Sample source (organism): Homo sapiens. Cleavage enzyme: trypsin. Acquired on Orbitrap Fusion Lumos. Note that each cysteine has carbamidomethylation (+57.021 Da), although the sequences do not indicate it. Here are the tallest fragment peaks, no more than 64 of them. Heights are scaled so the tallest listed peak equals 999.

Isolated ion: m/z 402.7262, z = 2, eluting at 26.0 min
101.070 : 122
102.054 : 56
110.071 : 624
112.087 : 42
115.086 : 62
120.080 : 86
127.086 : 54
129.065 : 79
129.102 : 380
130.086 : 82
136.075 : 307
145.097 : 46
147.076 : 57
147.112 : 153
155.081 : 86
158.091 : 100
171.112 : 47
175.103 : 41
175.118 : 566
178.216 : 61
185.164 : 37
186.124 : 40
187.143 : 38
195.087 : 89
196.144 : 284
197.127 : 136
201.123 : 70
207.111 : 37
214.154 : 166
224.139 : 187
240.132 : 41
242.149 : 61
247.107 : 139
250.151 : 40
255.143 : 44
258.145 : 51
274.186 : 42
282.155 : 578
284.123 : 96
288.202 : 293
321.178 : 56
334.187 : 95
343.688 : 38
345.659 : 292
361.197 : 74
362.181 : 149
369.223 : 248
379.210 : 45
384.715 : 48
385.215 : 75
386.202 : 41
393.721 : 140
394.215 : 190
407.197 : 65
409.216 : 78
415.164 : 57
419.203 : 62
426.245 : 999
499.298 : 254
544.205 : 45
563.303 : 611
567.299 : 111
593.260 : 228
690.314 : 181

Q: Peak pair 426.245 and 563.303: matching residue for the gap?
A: The separation is 137.058, consistent with histidine (H) at residue mass 137.059.

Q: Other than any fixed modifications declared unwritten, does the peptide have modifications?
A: The answer is no.

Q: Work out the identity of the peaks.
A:
  175.12 y1
  369.22 y3
  426.25 y4
  563.30 y5
  282.16 y5^2+
  242.15 b2
  379.21 b3
  158.09 y1-17
  255.14 y2-17
  409.22 y4-17
  224.14 b2-18
  361.20 b3-18
  362.18 b3-17
  419.20 b4-17
  101.07 a1
  214.15 a2
  393.72 prec-18^2+
  394.22 prec-17^2+
  127.09 int. GP-28
  155.08 int. GP
  195.09 int. HG
  110.07 immonium H
  112.09 immonium R-17

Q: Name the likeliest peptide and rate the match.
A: {"QLHGPPR": "very likely"}

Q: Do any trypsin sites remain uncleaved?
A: The peptide contains none.

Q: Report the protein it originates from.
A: Basigin (BSG, P35613), residues 216 to 222.

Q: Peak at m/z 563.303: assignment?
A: The peak at m/z 563.303 is y5: the last 5 residues (HGPPR), charge 1+.

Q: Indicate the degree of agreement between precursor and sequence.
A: The expected m/z is 402.7274, making the error -2.9 ppm.